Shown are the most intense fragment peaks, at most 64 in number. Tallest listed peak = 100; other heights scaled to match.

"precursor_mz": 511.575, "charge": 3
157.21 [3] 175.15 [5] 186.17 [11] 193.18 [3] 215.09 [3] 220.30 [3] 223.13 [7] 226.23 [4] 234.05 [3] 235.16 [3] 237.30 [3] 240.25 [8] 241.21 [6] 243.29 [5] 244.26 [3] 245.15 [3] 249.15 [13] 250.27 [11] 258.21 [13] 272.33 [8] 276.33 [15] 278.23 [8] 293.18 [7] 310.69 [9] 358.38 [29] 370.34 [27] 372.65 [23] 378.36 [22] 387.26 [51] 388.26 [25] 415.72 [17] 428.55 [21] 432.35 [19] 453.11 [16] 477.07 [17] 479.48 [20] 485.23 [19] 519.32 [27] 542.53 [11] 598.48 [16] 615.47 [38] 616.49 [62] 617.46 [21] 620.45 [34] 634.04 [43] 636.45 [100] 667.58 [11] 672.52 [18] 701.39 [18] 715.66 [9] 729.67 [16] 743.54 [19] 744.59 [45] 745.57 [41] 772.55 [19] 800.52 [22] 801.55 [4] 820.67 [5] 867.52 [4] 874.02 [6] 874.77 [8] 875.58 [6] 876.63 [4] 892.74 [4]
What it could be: {"(cam)-KDADANAGLTSC(cam)PR": "speculative, 25%", "KDAD(cam)ANAGLTSC(cam)PR": "speculative, 20%", "K(cam)DADANAGLTSC(cam)PR": "speculative, 15%", "KD(cam)ADANAGLTSC(cam)PR": "speculative, 5%"}
Positional isomers that this scan does not fully resolve.
Measured neutral mass: 1531.703 Da
Assigned peaks, taking the likeliest candidate:
157.21 [3][y1-H2O] 175.15 [5][y1] 186.17 [11][b1] 193.18 [3][?] 215.09 [3][?] 220.30 [3][?] 223.13 [7][?] 226.23 [4][?] 234.05 [3][?] 235.16 [3][?] 237.30 [3][?] 240.25 [8][?] 241.21 [6][?] 243.29 [5][?] 244.26 [3][?] 245.15 [3][?] 249.15 [13][?] 250.27 [11][?] 258.21 [13][?] 272.33 [8][y2] 276.33 [15][?] 278.23 [8][?] 293.18 [7][?] 310.69 [9][?] 358.38 [29][?] 370.34 [27][?] 372.65 [23][b7 2+] 378.36 [22][?] 387.26 [51][?] 388.26 [25][?] 415.72 [17][?] 428.55 [21][?] 432.35 [19][y3] 453.11 [16][?] 477.07 [17][?] 479.48 [20][?] 485.23 [19][?] 519.32 [27][y4] 542.53 [11][b11-H2O 2+] 598.48 [16][?] 615.47 [38][?] 616.49 [62][?] 617.46 [21][?] 620.45 [34][y5] 634.04 [43][?] 636.45 [100][?] 667.58 [11][?] 672.52 [18][b6] 701.39 [18][?] 715.66 [9][?] 729.67 [16][?] 743.54 [19][b7] 744.59 [45][?] 745.57 [41][?] 772.55 [19][?] 800.52 [22][b8] 801.55 [4][b8 isotope] 820.67 [5][?] 867.52 [4][?] 874.02 [6][?] 874.77 [8][?] 875.58 [6][?] 876.63 [4][?] 892.74 [4][?]

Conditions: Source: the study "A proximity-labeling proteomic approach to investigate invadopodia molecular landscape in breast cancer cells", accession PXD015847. The specimen is from Homo sapiens. Conditions of this sample: strain: MDA-MB-231; material: cells; extract: avidin pulldown of biotinylated proteins. The digestion used trypsin. Acquisition was done on LTQ Orbitrap Velos. Fragment masses are of low resolution, good to about 0.5 m/z.